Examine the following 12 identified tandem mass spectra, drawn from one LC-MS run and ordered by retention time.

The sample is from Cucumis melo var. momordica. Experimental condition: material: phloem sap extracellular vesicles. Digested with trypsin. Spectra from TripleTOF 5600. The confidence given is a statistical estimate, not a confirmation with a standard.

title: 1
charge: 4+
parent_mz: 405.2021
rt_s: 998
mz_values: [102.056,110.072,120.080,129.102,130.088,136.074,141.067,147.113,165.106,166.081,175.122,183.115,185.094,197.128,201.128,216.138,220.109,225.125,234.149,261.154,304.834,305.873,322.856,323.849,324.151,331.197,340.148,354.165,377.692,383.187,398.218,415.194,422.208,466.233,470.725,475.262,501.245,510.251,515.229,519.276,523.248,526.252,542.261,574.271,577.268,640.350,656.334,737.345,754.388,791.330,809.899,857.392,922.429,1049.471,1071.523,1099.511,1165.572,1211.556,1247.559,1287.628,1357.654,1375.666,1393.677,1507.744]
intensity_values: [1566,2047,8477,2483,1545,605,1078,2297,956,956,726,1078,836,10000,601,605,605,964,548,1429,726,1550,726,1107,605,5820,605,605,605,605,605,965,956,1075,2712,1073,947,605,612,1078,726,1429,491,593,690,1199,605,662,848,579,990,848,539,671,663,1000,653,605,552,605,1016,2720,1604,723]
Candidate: [Gln->pyro-Glu]-QLEVHKEDHSTPSK
Probability correct: 99%
Cleavages seen: 8 of 13 | Observed mass: 1616.779 Da | Order not shown by the fragments: Q1-L2, H5-D8, S10-T11
Peak labels:
197.128  a2
331.197  y3
1375.666  y12-H2O
129.102  y1-H2O
147.113  y1
110.072  Imm-H
1393.677  y12
102.056  Imm-E
130.088  y1-NH3
519.276  y5
1099.511  b9
225.125  b2
422.208  y11^3
1071.523  a9
1165.572  y10
216.138  y2-H2O
354.165  b3
656.334  y6
574.271  y10-H2O^2
234.149  y2

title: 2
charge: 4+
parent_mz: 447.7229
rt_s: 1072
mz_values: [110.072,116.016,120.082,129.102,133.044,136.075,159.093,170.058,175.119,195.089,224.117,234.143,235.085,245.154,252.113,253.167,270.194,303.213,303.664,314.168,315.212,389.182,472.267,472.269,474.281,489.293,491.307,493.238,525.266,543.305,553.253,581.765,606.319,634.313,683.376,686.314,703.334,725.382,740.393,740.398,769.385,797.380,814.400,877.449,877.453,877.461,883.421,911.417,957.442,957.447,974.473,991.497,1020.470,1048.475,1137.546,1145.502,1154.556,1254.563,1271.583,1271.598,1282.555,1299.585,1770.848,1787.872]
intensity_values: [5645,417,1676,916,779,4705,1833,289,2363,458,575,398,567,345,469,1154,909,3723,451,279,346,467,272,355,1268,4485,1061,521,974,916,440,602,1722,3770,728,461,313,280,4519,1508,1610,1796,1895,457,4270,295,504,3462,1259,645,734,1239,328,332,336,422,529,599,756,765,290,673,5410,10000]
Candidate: IRFGC[Carbamidomethyl]YNHGGHWKR
Probability correct: 99%
Cleavages seen: 12 of 13 | Observed mass: 1786.862 Da | Order not shown by the fragments: I1-R2
Peak labels:
1787.872  precursor
110.072  Imm-H
136.075  Imm-Y
740.393  y6
489.293  y3
877.453  y7
634.313  b5
303.213  y2
911.417  b7
175.119  y1
159.093  Imm-W
797.380  b6
606.319  a5
120.082  Imm-F
769.385  a6
474.281  b4
991.497  y8
253.167  b2-NH3
270.194  b2
133.044  Imm-C(cam)
1271.583  a11
974.473  y8-NH3
683.376  y5
1299.585  b11
581.765  b10^2
1154.556  y9
883.421  a7
686.314  y11^2
195.089  internal-HG
553.253  b9^2
1145.502  b10-NH3
245.154  y3^2
1137.546  y9-NH3
1048.475  b8
1282.555  b11-NH3
472.267  y3-NH3

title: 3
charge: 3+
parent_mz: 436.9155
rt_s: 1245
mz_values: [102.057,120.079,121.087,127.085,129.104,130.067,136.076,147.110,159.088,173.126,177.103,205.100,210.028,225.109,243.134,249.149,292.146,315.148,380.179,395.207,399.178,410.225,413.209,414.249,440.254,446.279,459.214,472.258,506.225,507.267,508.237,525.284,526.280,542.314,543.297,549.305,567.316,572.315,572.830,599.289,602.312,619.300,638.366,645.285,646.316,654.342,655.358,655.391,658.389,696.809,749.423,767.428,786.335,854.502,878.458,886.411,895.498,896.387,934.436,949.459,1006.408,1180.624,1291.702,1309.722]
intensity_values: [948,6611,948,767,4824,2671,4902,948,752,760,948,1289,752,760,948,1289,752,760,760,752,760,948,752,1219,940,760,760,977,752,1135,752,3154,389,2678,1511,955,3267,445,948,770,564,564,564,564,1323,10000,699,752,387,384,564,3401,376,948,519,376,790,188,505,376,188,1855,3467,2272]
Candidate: KVWQLSEYKK
Probability correct: 99%
Cleavages seen: 6 of 9 | Observed mass: 1307.725 Da | Order not shown by the fragments: V2-W3, E7-K9
Peak labels:
654.342  y5
136.076  Imm-Y
129.104  y1-H2O
767.428  y6
567.316  y4
525.284  b4-NH3
542.314  b4
1180.624  y9
414.249  b3
549.305  y4-H2O
147.110  y1
895.498  y7
508.237  internal-SEYK
655.391  b5
638.366  b5-NH3
749.423  y6-H2O
878.458  y7-NH3

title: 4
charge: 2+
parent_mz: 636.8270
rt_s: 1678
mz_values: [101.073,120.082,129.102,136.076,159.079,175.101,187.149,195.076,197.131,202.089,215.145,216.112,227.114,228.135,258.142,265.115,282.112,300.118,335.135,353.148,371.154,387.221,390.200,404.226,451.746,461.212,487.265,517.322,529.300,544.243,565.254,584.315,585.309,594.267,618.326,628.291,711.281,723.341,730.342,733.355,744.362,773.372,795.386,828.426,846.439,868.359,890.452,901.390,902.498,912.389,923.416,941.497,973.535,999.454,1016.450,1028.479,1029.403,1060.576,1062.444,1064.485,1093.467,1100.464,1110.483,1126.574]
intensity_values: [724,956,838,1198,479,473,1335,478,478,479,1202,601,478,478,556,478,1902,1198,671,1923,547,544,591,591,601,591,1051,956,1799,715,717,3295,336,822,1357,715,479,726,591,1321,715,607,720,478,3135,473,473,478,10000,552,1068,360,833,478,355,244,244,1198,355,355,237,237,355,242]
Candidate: DPSAPYLPGEVK
Probability correct: 90%
Cleavages seen: 4 of 11 | Observed mass: 1271.639 Da | Order not shown by the fragments: D1-P2, P5-L7, P8-K12
Peak labels:
902.498  y8
353.148  b4-H2O
282.112  b3-H2O
529.300  y5
136.076  Imm-Y
300.118  b3
1060.576  y10
487.265  y9^2
129.102  y1-H2O
973.535  y9
744.362  b7
451.746  y8^2
371.154  b4
195.076  b2-H2O

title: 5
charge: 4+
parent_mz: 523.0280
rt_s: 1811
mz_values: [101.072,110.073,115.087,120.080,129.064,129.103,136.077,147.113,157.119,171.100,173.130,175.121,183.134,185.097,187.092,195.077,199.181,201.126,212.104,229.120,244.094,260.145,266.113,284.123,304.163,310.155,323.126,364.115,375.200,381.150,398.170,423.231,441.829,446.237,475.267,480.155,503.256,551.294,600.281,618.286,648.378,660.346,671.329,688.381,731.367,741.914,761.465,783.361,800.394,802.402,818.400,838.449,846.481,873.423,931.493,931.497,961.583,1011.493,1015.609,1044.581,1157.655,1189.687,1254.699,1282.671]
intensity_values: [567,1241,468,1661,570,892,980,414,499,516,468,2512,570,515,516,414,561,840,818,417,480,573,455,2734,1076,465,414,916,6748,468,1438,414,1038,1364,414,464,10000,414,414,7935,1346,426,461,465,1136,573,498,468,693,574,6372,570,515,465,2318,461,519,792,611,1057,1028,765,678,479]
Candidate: NPADPIKTAHLLSLDGAAER
Probability correct: 90%
Cleavages seen: 12 of 19 | Observed mass: 2088.083 Da | Order not shown by the fragments: N1-P2, A3-D4, P5-H10
Peak labels:
503.256  y5
618.286  y6
375.200  y3
818.400  y8
175.121  y1
931.493  y9
398.170  b4
446.237  y4
110.073  Imm-H
731.367  y7
304.163  y2
1044.581  y10
201.126  internal-LS
212.104  b2
800.394  y8-H2O
1254.699  b12-NH3
846.481  y16^2
244.094  internal-DGA
173.130  internal-LS-CO
381.150  b4-NH3
310.155  internal-TAH
266.113  b3-NH3
229.120  internal-LD
195.077  b2-NH3
600.281  y6-H2O

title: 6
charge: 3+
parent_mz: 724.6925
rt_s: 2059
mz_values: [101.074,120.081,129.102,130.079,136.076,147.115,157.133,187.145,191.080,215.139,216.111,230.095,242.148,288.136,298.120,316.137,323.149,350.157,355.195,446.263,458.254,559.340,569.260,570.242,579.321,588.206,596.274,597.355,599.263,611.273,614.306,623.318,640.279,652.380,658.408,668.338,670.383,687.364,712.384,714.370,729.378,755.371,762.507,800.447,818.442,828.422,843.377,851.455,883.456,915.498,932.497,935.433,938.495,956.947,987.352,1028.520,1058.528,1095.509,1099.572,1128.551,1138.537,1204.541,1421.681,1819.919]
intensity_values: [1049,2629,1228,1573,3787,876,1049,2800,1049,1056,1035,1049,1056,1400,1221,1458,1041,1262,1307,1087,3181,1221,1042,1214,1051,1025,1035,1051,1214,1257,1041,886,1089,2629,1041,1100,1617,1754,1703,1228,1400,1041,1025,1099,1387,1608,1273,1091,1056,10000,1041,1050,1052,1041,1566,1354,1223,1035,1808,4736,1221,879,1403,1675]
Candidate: EWIKIPDC[Carbamidomethyl]NTPC[Carbamidomethyl]VIEVAK
Probability correct: 90%
Cleavages seen: 7 of 17 | Observed mass: 2171.056 Da | Order not shown by the fragments: E1-I5, P6-T10, E15-A17
Peak labels:
915.498  y8
458.254  y8^2
652.380  b5-H2O
670.383  b5
288.136  a2
818.442  y7
129.102  y1-H2O
298.120  b2-H2O
559.340  y5
1138.537  b9-H2O
800.447  y7-H2O
446.263  y4
658.408  y6
588.206  internal-PDC[Carbamidomethyl]NT
147.115  y1

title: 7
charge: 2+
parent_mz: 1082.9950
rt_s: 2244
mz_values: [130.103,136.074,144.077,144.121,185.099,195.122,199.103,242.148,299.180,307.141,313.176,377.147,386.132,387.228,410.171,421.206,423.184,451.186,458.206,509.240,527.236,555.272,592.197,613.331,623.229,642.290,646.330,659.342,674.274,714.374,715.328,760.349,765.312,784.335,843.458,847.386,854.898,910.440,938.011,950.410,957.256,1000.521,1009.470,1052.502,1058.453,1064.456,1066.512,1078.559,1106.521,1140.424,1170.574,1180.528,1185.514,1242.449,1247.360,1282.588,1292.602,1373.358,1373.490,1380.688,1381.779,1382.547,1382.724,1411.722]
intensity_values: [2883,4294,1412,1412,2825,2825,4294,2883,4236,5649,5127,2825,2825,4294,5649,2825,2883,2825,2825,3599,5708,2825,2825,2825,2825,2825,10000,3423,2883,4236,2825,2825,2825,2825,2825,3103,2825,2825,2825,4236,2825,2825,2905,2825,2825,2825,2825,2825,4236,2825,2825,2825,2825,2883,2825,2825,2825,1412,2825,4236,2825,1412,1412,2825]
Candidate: NPDTVIDETWFSNPEIC[Carbamidomethyl]K
Probability correct: 90%
Cleavages seen: 6 of 17 | Observed mass: 2163.975 Da | Order not shown by the fragments: N1-V5, I6-T9, W10-F11, P14-I16, C17-K18
Peak labels:
646.330  y5
527.236  b5
307.141  y2
410.171  b4-H2O
509.240  b5-H2O
847.386  y7
760.349  y6
1180.528  y9

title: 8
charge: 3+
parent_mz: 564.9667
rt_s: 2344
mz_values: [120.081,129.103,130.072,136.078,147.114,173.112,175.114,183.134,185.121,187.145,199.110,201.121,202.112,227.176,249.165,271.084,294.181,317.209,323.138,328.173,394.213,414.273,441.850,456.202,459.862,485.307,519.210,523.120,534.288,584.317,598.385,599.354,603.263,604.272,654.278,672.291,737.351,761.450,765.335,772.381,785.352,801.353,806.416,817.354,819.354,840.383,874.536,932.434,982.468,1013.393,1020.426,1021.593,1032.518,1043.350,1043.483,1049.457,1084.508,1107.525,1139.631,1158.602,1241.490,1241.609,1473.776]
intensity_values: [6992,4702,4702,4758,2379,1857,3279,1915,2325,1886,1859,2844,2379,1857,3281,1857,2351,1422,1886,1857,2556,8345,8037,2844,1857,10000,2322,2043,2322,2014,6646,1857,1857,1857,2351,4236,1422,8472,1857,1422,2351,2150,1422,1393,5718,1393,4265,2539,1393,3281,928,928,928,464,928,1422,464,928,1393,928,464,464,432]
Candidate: EGATDPTFLYIAPGLK
Probability correct: 90%
Cleavages seen: 7 of 15 | Observed mass: 1691.878 Da | Order not shown by the fragments: E1-T7, P13-L15
Peak labels:
485.307  y5
761.450  y7
414.273  y4
120.081  Imm-F
598.385  y6
819.354  b8
136.078  Imm-Y
129.103  y1-H2O
874.536  y8
672.291  b7
932.434  b9
147.114  y1
654.278  b7-H2O
801.353  b8-H2O
1021.593  y9

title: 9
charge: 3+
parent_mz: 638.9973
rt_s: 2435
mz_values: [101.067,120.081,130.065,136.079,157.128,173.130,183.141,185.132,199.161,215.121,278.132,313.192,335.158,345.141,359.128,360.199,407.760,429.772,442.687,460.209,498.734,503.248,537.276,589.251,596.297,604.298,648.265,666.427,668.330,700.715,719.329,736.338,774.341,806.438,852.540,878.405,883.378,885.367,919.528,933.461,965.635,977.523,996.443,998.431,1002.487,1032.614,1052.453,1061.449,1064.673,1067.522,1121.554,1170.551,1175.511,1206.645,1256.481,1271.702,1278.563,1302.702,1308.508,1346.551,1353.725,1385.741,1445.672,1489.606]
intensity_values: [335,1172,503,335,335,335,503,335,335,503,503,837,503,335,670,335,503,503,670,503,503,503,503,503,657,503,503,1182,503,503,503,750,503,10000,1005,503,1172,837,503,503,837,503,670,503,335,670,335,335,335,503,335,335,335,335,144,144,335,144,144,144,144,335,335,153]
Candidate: LAM[Oxidation]QEFM[Oxidation]ILPIGASSFK
Probability correct: 90%
Cleavages seen: 6 of 16 | Observed mass: 1913.970 Da | Order not shown by the fragments: L1-A2, M3-F6, P10-I11, G12-K17
Peak labels:
806.438  y8
120.081  Imm-F
883.378  b7
736.338  b6
996.443  b8
1032.614  y10
596.297  y6
919.528  y9
185.132  b2

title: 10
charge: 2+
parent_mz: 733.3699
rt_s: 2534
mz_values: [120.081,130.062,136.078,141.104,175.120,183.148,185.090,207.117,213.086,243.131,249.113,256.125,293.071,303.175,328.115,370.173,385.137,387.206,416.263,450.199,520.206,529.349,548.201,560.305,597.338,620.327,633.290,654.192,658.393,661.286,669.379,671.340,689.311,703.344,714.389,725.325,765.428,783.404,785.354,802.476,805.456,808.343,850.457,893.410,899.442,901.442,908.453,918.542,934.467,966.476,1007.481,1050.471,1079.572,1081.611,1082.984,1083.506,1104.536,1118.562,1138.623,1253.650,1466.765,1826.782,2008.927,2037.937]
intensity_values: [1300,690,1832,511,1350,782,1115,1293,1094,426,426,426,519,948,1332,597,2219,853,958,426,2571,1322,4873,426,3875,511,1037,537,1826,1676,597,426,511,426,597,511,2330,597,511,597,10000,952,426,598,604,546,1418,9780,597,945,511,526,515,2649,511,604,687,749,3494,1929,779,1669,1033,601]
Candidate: DPDGYIFELIQR
Probability correct: 99%
Cleavages seen: 10 of 11 | Observed mass: 1464.725 Da | Order not shown by the fragments: D1-P2
Peak labels:
805.456  y6
918.542  y7
548.201  b5
1138.623  y9
1081.611  y8
520.206  a5
385.137  b4
1253.650  y10
136.078  Imm-Y
658.393  y5
661.286  b6
175.120  y1
328.115  b3
529.349  y4
120.081  Imm-F
185.090  a2
213.086  b2
633.290  a6
416.263  y3
808.343  b7
303.175  y2
1050.471  b9

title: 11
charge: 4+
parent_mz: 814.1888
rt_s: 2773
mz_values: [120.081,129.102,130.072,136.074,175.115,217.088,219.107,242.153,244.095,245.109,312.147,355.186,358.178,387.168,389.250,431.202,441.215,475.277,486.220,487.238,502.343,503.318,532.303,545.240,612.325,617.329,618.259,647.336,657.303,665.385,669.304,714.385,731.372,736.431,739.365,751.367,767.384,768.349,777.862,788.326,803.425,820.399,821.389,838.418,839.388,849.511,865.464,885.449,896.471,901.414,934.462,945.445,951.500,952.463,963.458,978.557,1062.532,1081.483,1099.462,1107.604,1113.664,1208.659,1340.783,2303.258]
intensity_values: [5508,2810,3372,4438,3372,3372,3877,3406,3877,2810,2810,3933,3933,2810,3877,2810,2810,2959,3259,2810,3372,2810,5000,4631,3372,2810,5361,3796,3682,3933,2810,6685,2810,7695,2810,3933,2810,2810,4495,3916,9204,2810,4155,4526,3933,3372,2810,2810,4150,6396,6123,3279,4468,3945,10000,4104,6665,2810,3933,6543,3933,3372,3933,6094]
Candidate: AFYASNIAIPSGISGLKFIIQVC[Carbamidomethyl]GVDGSIQK
Probability correct: 90%
Cleavages seen: 8 of 30 | Observed mass: 3252.726 Da | Order not shown by the fragments: A1-I7, P10-Q21, G24-V25, G27-K31
Peak labels:
963.458  y9
803.425  y8
1062.532  y10
934.462  b9-NH3
2303.258  y22
120.081  Imm-F
532.303  y5
838.418  b8
951.500  b9
136.074  Imm-Y
821.389  b8-NH3
647.336  y6
502.343  internal-LKFI
1208.659  y23^2
945.445  y9-H2O
129.102  y1-H2O
767.384  b7
820.399  b8-H2O

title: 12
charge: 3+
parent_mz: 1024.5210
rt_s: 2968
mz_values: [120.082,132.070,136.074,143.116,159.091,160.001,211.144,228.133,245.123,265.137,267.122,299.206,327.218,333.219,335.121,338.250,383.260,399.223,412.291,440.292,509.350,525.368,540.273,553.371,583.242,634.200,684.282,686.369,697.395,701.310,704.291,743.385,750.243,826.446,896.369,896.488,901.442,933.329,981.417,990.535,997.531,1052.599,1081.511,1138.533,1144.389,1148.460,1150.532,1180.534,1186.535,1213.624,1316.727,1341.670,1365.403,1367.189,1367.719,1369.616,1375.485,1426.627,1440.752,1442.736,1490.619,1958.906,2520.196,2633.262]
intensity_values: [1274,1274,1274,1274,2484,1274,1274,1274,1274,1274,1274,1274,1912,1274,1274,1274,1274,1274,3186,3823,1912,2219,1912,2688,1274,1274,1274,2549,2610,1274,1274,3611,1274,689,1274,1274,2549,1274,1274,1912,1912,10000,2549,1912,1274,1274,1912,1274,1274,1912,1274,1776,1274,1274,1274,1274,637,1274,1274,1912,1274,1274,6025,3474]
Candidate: GLGLVLPFSEGGLMEMVESQTAQNLHVSK
Probability correct: 90%
Cleavages seen: 9 of 28 | Observed mass: 3070.541 Da | Order not shown by the fragments: G1-G3, L4-V5, P7-M16, E18-Q20, A22-Q23, N24-H26, V27-K29
Peak labels:
440.292  b5
412.291  a5
553.371  b6
697.395  y6
997.531  y9
1442.736  y27-NH3^2
1341.670  y12
120.082  Imm-F
143.116  a2
228.133  b3
333.219  y3
896.488  y8
1440.752  y13